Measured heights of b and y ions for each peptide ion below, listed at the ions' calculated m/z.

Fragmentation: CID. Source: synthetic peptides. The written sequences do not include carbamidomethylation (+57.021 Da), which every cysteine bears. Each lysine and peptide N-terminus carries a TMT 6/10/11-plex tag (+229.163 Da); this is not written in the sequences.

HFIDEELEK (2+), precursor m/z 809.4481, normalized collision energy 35
	[367.229,29.00] (b(1))
	[376.276,28.00] (y(1))
	[505.318,15.00] (y(2))
	[514.298,32.01] (b(2))
	[618.402,30.00] (y(3))
	[626.337,2.00] (y(8)^2+)
	[627.382,24.00] (b(3))
	[742.409,100.00] (b(4))
	[747.445,18.99] (y(4))
	[871.451,16.00] (b(5))
	[876.488,89.01] (y(5))
	[991.515,38.99] (y(6))
	[1000.494,22.00] (b(6))
	[1104.599,38.99] (y(7))
	[1113.578,12.00] (b(7))
	[1242.620,26.00] (b(8))
	[1251.667,52.00] (y(8))

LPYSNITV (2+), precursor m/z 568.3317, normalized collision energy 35
	[219.134,37.83] (y(2))
	[343.254,13.51] (b(1))
	[533.293,5.40] (y(5))
	[603.370,2.70] (b(3))
	[793.409,13.51] (y(7))
	[804.445,13.51] (b(5))
	[917.529,100.00] (b(6))
	[1018.577,2.70] (b(7))

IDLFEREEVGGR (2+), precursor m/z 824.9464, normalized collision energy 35
	[289.162,2.41] (y(3))
	[343.254,12.05] (b(1))
	[388.230,21.69] (y(4))
	[401.712,4.82] (y(7)^2+)
	[458.281,50.59] (b(2))
	[466.233,2.41] (y(8)^2+)
	[502.292,2.41] (b(6)^2+)
	[517.273,12.05] (y(5))
	[539.767,1.20] (y(9)^2+)
	[566.814,1.20] (b(7)^2+)
	[571.365,8.44] (b(3))
	[596.309,63.87] (y(10)^2+)
	[631.335,7.23] (b(8)^2+)
	[646.315,16.87] (y(6))
	[653.823,12.05] (y(11)^2+)
	[680.869,3.61] (b(9)^2+)
	[709.380,7.23] (b(10)^2+)
	[718.434,13.26] (b(4))
	[737.891,16.87] (b(11)^2+)
	[802.417,100.00] (y(7))
	[847.476,22.89] (b(5))
	[931.459,4.82] (y(8))
	[1003.577,10.85] (b(6))
	[1078.528,6.02] (y(9))
	[1132.620,14.45] (b(7))
	[1191.612,32.52] (y(10))
	[1261.663,26.51] (b(8))
	[1306.639,10.85] (y(11))
	[1360.731,7.23] (b(9))
	[1417.752,2.41] (b(10))
	[1474.774,13.26] (b(11))

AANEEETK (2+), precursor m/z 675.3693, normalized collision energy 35
	[301.207,42.85] (b(1))
	[372.244,36.74] (b(2))
	[376.276,63.28] (y(1))
	[477.323,100.00] (y(2))
	[486.287,46.95] (b(3))
	[525.269,6.12] (y(7)^2+)
	[606.366,69.38] (y(3))
	[615.330,89.79] (b(4))
	[735.409,59.18] (y(4))
	[744.373,65.28] (b(5))
	[864.451,22.45] (y(5))
	[873.415,79.59] (b(6))
	[974.463,34.69] (b(7))
	[978.494,48.97] (y(6))
	[1049.531,91.85] (y(7))

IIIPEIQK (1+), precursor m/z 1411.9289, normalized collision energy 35
	[456.338,10.00] (b(2))
	[504.334,5.00] (y(2))
	[569.422,21.00] (b(3))
	[617.418,12.00] (y(3))
	[746.461,1.00] (y(4))
	[795.518,12.00] (b(5))
	[843.514,100.00] (y(5))
	[908.602,12.00] (b(6))
	[956.598,18.99] (y(6))
	[1036.660,13.00] (b(7))
	[1069.682,26.00] (y(7))

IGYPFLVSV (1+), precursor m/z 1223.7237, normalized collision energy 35
	[400.276,5.00] (b(2))
	[563.339,39.99] (b(3))
	[564.339,2.00] (y(5))
	[660.392,3.00] (b(4))
	[661.392,9.00] (y(6))
	[807.460,26.00] (b(5))
	[824.455,2.00] (y(7))
	[881.477,2.00] (y(8))
	[920.544,70.02] (b(6))
	[1019.613,100.00] (b(7))
	[1106.645,26.00] (b(8))

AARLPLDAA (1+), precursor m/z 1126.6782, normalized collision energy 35
	[486.256,2.00] (y(5))
	[528.346,3.00] (b(3))
	[641.430,2.00] (b(4))
	[851.566,2.00] (b(6))
	[966.593,100.00] (b(7))
	[1037.630,3.00] (b(8))